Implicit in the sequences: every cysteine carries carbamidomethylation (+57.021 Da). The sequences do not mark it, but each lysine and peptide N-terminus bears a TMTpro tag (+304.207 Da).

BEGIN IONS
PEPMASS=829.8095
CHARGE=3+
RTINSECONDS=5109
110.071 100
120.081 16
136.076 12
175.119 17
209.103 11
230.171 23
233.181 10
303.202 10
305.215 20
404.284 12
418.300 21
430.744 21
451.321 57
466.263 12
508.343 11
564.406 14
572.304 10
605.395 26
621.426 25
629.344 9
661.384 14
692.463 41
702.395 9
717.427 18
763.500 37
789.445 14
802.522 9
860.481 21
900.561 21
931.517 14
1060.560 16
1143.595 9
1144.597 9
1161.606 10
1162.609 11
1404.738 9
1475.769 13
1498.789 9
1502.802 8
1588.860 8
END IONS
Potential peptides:
* LQDQAAETIEALHAAGLK, probability 99%
Modified residues: only the fixed ones; Elemental formula: C97[13C]14H185N25[15N]4O34; Calculated monoisotopic mass: 2486.3990 Da; Precursor mass error: +3.1 ppm; Share of listed intensity explained: 63%; Backbone bonds with an ion: 13 of 17; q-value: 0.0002; Protein: Phospholipid-transporting ATPase IG (ATP11C, Q8NB49); Location: 655-672; Observed mass: 2486.407 Da; Residues the ladder does not order: Q2-D3, I9-L12
Fragment ions:
m/z 451.321: y1
m/z 564.406: y2
m/z 621.426: y3
m/z 692.463: y4
m/z 763.500: y5
m/z 900.561: y6
m/z 418.300: b1
m/z 661.384: b3
m/z 789.445: b4
m/z 860.481: b5
m/z 931.517: b6
m/z 1060.560: b7
m/z 1161.606: b8
m/z 1143.595: b8-H2O
m/z 209.103: int. HA
m/z 110.071: Imm-H
m/z 305.215: whole tag
m/z 1144.597: b8-H2O 13C
m/z 1162.609: b8 13C

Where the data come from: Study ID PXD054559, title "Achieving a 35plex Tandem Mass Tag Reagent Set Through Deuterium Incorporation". Sample: Homo sapiens. Sample conditions: material: cells. The protease used was trypsin. Fragmentation = HCD.